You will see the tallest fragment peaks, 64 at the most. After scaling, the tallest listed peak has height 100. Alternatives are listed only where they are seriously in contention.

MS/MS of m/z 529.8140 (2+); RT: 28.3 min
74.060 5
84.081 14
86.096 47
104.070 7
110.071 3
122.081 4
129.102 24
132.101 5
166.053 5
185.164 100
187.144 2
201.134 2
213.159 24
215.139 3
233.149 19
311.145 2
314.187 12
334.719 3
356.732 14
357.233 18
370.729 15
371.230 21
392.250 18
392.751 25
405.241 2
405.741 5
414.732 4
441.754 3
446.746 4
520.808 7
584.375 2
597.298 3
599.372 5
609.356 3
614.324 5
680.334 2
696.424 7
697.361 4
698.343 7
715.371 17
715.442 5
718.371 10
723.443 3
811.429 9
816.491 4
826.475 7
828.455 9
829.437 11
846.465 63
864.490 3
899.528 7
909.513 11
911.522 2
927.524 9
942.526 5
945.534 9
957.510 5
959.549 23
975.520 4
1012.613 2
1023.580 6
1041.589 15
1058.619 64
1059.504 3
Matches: {"VIKKDNQTL": 0.99}
PTMs: none | Theoretical neutral mass: 1057.6132 Da | Error: +0.3 ppm | Matched intensity: 59% | Bonds covered: 6 of 8 | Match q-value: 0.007 | From protein: Vesicle transport protein USE1 (USE1, Q9NZ43) | Position in protein: 193-201 | Protein's organism: Homo sapiens | Precursor neutral mass: 1057.613 Da
Fragment assignments: 74.060 [imm. T], 84.081 [imm. K-NH3], 86.096 [imm. L/I], 132.101 [y(1)], 185.164 [a(2)], 213.159 [b(2)], 215.139 [y(2)-H2O], 233.149 [y(2)], 414.732 [y(7)-H2O++], 520.808 [parent-H2O++], 584.375 [b(5)], 718.371 [y(6)], 826.475 [b(7)], 828.455 [y(7)-H2O], 829.437 [y(7)-NH3], 846.465 [y(7)], 899.528 [a(8)], 909.513 [b(8)-H2O], 927.524 [b(8)], 942.526 [y(8)-NH3], 959.549 [y(8)], 1058.619 [parent]

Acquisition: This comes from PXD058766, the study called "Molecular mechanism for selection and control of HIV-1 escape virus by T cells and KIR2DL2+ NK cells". The study's record names Homo sapiens and Human immunodeficiency virus 1. Sample details: strain: CD4.221-C*12:02; material: B lymphoblastoid cells; treatment: HIV-1 NL4-3 infection; genotype: virus wild type; time: 3 days post infection; extract: HLA class I peptides (W6/32 immunoprecipitation); fraction: even fraction pool. Enzyme field: none; sample not digested. Spectra from Q Exactive HF.